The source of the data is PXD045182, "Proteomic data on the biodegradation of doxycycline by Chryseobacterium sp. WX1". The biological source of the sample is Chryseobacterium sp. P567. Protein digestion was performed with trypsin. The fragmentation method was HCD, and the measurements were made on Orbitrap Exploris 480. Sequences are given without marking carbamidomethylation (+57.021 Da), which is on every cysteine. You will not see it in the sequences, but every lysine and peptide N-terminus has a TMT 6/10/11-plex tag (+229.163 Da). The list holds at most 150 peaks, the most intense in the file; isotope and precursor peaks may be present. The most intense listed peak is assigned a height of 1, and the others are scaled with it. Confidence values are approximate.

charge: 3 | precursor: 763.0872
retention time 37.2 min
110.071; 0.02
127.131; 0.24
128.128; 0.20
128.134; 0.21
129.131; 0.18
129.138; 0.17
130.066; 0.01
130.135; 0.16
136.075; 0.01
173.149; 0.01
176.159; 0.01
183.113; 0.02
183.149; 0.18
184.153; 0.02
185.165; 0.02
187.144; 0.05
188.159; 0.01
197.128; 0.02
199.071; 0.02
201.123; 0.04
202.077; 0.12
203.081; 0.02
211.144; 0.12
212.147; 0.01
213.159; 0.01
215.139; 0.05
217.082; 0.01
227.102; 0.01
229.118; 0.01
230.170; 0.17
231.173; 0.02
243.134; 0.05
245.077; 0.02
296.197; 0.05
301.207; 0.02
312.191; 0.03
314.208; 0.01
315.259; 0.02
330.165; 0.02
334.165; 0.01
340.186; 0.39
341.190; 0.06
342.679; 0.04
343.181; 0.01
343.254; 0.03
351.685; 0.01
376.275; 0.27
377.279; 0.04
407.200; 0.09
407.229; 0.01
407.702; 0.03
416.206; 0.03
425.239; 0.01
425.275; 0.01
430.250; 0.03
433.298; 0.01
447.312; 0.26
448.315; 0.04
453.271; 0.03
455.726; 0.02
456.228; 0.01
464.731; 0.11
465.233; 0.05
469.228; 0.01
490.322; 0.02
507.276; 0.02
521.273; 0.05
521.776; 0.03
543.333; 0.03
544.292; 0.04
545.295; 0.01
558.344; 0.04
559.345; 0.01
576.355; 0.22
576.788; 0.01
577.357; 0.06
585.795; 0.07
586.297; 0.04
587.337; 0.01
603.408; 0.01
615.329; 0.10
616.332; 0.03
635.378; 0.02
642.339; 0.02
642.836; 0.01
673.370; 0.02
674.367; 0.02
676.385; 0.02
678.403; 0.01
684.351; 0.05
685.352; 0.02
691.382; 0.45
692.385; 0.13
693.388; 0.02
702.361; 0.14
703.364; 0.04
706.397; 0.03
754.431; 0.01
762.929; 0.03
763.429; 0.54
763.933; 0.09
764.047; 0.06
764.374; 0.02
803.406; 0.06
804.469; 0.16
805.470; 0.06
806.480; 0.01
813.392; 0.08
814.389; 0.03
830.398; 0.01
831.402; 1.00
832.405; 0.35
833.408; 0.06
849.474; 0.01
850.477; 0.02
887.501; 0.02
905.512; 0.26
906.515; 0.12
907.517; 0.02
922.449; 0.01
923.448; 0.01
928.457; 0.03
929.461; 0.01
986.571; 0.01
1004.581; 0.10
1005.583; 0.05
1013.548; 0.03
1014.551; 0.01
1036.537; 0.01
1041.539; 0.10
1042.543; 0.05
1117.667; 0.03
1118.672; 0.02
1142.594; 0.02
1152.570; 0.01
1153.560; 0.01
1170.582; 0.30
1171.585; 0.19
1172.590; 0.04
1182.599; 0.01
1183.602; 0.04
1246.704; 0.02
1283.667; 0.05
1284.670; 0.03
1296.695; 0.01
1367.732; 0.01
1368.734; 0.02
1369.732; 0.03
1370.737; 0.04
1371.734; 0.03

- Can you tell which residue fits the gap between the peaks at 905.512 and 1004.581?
  The difference is 99.069, which corresponds to valine (V), residue mass 99.068.

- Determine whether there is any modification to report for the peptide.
  None.

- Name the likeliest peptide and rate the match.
  AENASEPIEIVTLDEAK
Match probability: 0.99

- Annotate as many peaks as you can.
  127.131 [reporter ion]; 128.128 [reporter ion]; 128.134 [reporter ion]; 129.131 [reporter ion]; 129.138 [reporter ion]; 130.135 [reporter ion]; 183.113 [int(VT-18)]; 183.149 [int(PI-28)]; 184.153 [int(PI-28) 13C]; 185.165 [int(IV-28)]; 187.144 [int(TL-28)]; 197.128 [int(TL-18)]; 199.071 [int(SE-18)]; 201.123 [int(VT)]; 211.144 [int(PI)]; 212.147 [int(PI) 13C]; 213.159 [int(IV)]; 215.139 [int(TL)]; 217.082 [int(SE)]; 227.102 [int(EP)]; 229.118 [int(LD)]; 230.170 [tag ion]; 231.173 [tag ion 13C]; 243.134 [int(IE)]; 245.077 [int(DE)]; 296.197 [int(IVT-18)]; 301.207 [b1]; 314.208 [int(IVT)]; 330.165 [int(TLD)]; 340.186 [int(EPI)]; 341.190 [int(EPI) 13C]; 376.275 [y1]; 377.279 [y1 13C]; 430.250 [b2]; 447.312 [y2]; 448.315 [y2 13C]; 453.271 [int(PIEI)]; 469.228 [int(EPIE)]; 544.292 [b3]; 545.295 [b3 13C]; 558.344 [y3-18]; 559.345 [y3-18 13C]; 576.355 [y3]; 577.357 [y3 13C]; 587.337 [a4]; 615.329 [b4]; 616.332 [b4 13C]; 673.370 [y4-18]; 674.367 [a5]; 684.351 [b5-18]; 685.352 [b5-18 13C]; 691.382 [y4]; 692.385 [y4 13C]; 693.388 [y4 13C2]; 702.361 [b5]; 703.364 [b5 13C]; 803.406 [a6]; 804.469 [y5]; 805.470 [y5 13C]; 806.480 [y5 13C2]; 813.392 [b6-18]; 814.389 [b6-18 13C]; 831.402 [b6]; 832.405 [b6 13C]; 833.408 [b6 13C2]; 887.501 [y6-18]; 905.512 [y6]; 906.515 [y6 13C]; 907.517 [y6 13C2]; 928.457 [b7]; 929.461 [b7 13C]; 986.571 [y7-18]; 1004.581 [y7]; 1005.583 [y7 13C]; 1013.548 [a8]; 1014.551 [a8 13C]; 1041.539 [b8]; 1042.543 [b8 13C]; 1117.667 [y8]; 1118.672 [y8 13C]; 1142.594 [a9]; 1152.570 [b9-18]; 1170.582 [b9]; 1171.585 [b9 13C]; 1172.590 [b9 13C2]; 1246.704 [y9]; 1283.667 [b10]; 1284.670 [b10 13C]

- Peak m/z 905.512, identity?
  It is y6 at m/z 905.512: the last 6 residues (TLDEAK), charge 1+.